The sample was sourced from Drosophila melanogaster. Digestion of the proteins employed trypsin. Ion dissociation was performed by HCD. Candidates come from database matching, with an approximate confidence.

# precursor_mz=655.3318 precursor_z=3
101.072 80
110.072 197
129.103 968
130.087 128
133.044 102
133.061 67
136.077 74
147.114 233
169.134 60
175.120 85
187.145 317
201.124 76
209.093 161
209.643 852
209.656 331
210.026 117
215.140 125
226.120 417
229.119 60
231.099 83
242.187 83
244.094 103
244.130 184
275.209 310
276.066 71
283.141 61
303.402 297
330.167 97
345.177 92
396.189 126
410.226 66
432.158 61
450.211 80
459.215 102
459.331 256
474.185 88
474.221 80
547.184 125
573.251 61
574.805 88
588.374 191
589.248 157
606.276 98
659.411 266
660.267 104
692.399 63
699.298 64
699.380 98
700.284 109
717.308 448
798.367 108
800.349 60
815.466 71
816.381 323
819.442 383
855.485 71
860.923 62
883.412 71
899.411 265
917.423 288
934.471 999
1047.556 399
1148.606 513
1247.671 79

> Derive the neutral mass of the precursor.
Evaluating 3 × (m/z − 1.00728) gives 1962.974 Da.

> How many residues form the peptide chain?
The peptide is 17 residues long.

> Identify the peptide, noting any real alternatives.
DKTEDQVTIDC[+57.0215]AEAIKK
Confidence: 99%
Also possible: none found

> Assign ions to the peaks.
mz,ion
147.114,y1+
275.209,y2+
459.331,y4+
588.374,y5+
659.411,y6+
819.442,y7+
410.226,y7++
934.471,y8+
1047.556,y9+
1148.606,y10+
574.805,y10++
1247.671,y11+
860.923,y15++
244.130,b2+
345.177,b3+
474.221,b4+
589.248,b5+
717.308,b6+
816.381,b7+
917.423,b8+
459.215,b8++
129.103,y1-H2O+
130.087,y1-NH3+
226.120,b2-H2O+
699.298,b6-H2O+
700.284,b6-NH3+
798.367,b7-H2O+
899.411,b8-H2O+
450.211,b8-H2O++
187.145,internal TI-CO
201.124,internal VT
215.140,internal TI
229.119,internal ID
231.099,internal TE
242.187,internal IK
244.094,internal DQ
276.066,internal DC[+57.0215]
330.167,internal TID
432.158,internal C[+57.0215]AEA
474.185,internal TEDQ
101.072,immonium Q
133.044,immonium C(cam)

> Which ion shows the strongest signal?
mz=934.471; ion=y8+; description=the last 8 residues (DCAEAIKK), charge 1+